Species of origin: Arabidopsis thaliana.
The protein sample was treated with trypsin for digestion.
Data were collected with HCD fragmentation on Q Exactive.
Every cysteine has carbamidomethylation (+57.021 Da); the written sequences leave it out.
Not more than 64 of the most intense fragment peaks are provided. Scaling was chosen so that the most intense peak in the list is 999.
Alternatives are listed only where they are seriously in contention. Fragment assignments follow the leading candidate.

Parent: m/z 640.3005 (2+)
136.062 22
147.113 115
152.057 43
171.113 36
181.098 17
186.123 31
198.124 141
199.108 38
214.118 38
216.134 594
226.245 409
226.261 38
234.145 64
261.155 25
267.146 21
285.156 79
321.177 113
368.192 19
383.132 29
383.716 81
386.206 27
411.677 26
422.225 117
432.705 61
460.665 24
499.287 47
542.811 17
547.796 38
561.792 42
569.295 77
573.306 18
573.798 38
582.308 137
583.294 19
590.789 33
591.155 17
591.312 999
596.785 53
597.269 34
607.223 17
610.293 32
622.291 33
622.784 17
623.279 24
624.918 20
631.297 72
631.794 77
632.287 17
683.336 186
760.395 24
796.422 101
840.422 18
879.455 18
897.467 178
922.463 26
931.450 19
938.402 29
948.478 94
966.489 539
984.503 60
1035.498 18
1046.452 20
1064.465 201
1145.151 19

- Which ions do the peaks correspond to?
  y1 (147.113), b2-18 (198.124), b2-17 (199.108), b2 (216.134), y2 (234.145), b3-98 (285.156), y3 (321.177), b3 (383.132), b4-98 (386.206), y4 (422.225), b5-98 (499.287), y10-98^2+ (547.796), y5 (569.295), precursor-98^2+ (591.312), y10^2+ (596.785), b5 (597.269), precursor-18^2+ (631.297), precursor-18^2+ isotope (631.794), y6 (683.336), b7-98 (760.395), y7 (796.422), y8-18 (879.455), y8 (897.467), b9-98 (948.478), y9-98 (966.489), b9 (1046.452), y9 (1064.465)

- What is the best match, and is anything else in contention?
  SKS[Phospho]TINFTSSK 0.99

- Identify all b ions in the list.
  b2, b3, b5 and b9.

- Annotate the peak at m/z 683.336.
  The peak at m/z 683.336 belongs to y6, i.e. the last 6 residues (NFTSSK), charge 1+.